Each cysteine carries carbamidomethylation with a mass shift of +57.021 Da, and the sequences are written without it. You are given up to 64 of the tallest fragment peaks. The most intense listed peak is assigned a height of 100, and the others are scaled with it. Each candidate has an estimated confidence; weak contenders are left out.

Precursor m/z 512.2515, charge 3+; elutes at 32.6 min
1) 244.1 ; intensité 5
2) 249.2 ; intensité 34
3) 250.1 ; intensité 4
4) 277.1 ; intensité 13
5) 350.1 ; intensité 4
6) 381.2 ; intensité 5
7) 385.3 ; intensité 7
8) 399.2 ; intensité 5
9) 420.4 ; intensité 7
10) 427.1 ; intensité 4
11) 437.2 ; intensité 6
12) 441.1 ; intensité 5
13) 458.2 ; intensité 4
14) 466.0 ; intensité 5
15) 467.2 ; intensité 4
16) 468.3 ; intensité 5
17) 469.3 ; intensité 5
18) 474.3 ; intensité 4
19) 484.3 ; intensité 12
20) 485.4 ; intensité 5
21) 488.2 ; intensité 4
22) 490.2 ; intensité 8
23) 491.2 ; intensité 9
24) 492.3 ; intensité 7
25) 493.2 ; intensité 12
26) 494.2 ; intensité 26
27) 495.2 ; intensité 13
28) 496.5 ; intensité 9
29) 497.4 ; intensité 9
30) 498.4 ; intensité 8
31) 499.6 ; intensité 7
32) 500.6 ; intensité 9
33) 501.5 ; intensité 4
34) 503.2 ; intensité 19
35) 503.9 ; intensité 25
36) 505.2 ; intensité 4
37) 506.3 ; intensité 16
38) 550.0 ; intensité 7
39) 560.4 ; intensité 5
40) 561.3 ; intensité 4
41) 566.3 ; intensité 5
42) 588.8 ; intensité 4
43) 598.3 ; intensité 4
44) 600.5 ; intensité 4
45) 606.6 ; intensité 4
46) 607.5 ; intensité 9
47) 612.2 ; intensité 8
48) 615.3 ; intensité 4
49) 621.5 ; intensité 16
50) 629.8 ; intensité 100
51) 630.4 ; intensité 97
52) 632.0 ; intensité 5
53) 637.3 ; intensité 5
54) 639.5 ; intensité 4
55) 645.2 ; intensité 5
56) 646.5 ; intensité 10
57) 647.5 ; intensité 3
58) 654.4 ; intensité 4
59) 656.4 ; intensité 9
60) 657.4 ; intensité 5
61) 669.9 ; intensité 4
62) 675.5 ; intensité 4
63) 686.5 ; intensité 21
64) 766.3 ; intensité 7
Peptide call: YICEAELFQHPK
Posterior probability: 0.99
Alternative assignments: n/a
Mods: only the fixed ones | Elemental formula: C70H103N17O20S | Calculated mass: 1533.7286 Da | Mass error: +2.6 ppm | Bond coverage: 9 of 11 | Observed mass: 1533.733 Da
Peak identities:
- y2, 244.1
- y3, 381.2
- y5, 656.4
- y10^2+, 629.8
- y11^2+, 686.5
- b2, 277.1
- b3, 437.2
- b4, 566.3
- b5, 637.3
- b6, 766.3
- b10^2+, 646.5
- y4-H2O, 491.2
- a2, 249.2
- precursor-H2O^3+, 506.3
- y5 13C, 657.4

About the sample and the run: Data were collected with CID fragmentation on Orbitrap Fusion ETD. Expect fragment mass errors of up to 0.5 m/z. The sample consists of synthetic peptides.